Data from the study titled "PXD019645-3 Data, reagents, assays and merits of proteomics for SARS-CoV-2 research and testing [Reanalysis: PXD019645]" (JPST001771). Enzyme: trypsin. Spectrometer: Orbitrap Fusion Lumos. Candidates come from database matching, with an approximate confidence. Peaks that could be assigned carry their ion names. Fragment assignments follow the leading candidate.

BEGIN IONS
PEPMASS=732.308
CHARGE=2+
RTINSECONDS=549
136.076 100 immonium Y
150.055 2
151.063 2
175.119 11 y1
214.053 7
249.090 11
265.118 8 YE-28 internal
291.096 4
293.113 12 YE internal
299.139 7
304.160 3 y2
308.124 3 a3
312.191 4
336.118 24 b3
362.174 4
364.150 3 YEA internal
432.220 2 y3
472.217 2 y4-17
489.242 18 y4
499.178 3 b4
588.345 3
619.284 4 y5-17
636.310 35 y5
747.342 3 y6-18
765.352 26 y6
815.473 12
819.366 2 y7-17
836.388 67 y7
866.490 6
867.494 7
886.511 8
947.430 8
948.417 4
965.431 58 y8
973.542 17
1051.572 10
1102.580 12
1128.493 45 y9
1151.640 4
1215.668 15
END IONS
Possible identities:
1) DGYYEAEFGQER, near certain
Matched intensity: 74%
Backbone bonds with an ion: 9 of 11